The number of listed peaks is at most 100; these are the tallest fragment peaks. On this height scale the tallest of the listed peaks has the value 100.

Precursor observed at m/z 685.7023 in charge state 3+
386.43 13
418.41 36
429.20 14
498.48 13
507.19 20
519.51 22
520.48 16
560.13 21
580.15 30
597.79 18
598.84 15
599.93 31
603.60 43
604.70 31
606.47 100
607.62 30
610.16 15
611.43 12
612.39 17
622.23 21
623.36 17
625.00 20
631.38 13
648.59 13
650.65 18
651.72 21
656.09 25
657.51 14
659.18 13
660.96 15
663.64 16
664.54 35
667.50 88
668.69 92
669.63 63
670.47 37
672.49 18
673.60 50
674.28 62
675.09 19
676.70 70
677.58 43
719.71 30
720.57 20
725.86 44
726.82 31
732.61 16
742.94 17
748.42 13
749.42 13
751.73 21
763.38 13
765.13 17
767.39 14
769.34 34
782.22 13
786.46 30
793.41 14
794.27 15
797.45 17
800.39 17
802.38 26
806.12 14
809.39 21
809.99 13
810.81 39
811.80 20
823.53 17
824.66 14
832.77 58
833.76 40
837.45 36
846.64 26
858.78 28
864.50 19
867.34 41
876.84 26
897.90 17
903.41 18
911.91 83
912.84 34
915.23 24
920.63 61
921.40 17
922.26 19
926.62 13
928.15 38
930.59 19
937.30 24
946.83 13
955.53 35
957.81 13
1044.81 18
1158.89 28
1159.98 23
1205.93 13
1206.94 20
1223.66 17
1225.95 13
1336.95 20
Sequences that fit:
* TDFASTEALSSLILSTIASK	high, 99%
Modified residues: none
Precursor error: +3.3 ppm
Matched intensity: 25%
Precursor neutral mass: 2054.085 Da
Stretches of unproven order: T1-F3, A4-A8, L9-L12, I17-A18, S19-K20
Explained peaks:
* 418.41 = y(4)
* 519.51 = y(5)
* 603.60 = b(12)-H2O^2+
* 606.47 = y(6)
* 607.62 = y(6) M+1
* 612.39 = b(12)^2+
* 719.71 = y(7)
* 725.86 = b(14)^2+
* 769.34 = b(15)^2+
* 810.81 = b(16)-H2O^2+ or y(16)^2+
* 823.53 = b(8)
* 832.77 = y(8)
* 833.76 = y(8) M+1
* 846.64 = y(17)^2+
* 867.34 = b(17)-H2O^2+
* 911.91 = b(18)^2+
* 1223.66 = b(12)

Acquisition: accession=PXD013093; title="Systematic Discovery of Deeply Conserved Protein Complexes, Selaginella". Source species: Selaginella moellendorffii. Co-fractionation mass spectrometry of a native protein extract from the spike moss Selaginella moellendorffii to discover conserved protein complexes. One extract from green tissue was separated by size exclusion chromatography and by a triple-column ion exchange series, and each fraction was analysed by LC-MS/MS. Native extract in Tris/NaCl/NP40 buffer; SEC or triple-column ion exchange (PolyWax, PolyWax, PolyCAT) HPLC fractionation; SP3 or ultrafiltration buffer exchange, reduction/alkylation, trypsin digest, C18 desalting; 75 min data-dependent LC-MS/MS on Orbitrap Fusion/Lumos. Sample details: run type: fraction series; material: green tissue; extract: native protein extract, size exclusion chromatography; fraction: SEC fraction 20. The protease here was trypsin. The instrument used was Orbitrap Fusion Lumos. Expect fragment mass errors of up to 0.5 m/z.